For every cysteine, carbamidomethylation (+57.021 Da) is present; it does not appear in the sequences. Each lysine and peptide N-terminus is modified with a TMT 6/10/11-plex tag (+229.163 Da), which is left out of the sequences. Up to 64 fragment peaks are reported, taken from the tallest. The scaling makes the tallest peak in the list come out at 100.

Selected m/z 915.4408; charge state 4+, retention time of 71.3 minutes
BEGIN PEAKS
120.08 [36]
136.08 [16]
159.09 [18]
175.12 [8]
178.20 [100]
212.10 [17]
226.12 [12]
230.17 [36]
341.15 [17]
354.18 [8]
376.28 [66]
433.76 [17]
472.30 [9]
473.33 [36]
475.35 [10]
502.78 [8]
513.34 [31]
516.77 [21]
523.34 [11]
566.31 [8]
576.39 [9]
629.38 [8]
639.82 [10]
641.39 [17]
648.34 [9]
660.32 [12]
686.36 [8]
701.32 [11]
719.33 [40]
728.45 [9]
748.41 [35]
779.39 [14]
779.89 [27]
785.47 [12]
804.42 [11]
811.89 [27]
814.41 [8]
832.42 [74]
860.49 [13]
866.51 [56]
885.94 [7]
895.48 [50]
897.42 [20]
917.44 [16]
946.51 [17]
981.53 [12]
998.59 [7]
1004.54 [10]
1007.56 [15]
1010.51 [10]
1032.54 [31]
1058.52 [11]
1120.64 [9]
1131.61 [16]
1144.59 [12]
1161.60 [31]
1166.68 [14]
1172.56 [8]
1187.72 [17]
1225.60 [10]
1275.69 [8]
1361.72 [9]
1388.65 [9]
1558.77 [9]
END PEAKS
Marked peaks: y1 at 376.28; y2 at 513.34; y3 at 641.39; y5 at 866.51; y5²⁺ at 433.76; y6 at 981.53; y7 at 1144.59; b2 at 472.30; b4 at 748.41; b5 at 895.48; b6 at 1032.54; b6²⁺ at 516.77; b7 at 1131.61; b7²⁺ at 566.31; b8²⁺ at 639.82; b11²⁺ at 811.89; b13²⁺ at 917.44; b11-CH4SO at 1558.77; a6 at 1004.54; internal PN at 212.10; internal PQ at 226.12; internal DPQ at 341.15; internal PQQ at 354.18; imm F at 120.08; imm Y at 136.08; imm W at 159.09; whole tag at 230.17
Best match: ELFEFHVM(ox)QTDPNWSNFFYDPQQHK
Probability correct: 0.99
Mods: oxidation on M8
Elemental formula: C164[13C]8H238N38[15N]2O47S
Mass error: -1.4 ppm
Explained intensity: 49%
Bonds covered: 14 of 24
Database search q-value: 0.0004
Protein: Atypical kinase COQ8A, mitochondrial (Coq8a, Q60936)
Taxon: Mus musculus

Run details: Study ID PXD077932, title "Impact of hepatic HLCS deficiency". This one is from Mus musculus. Sample details: run type: fraction series; material: liver; genotype: Hlcs floxed; time: 24 h fasted; tmt mix: eGFP-injected control and iCre-injected Hlcs liver knockout; fraction: 8. Digestion of the proteins employed trypsin. Instrument = Orbitrap Fusion Lumos; fragmentation = HCD.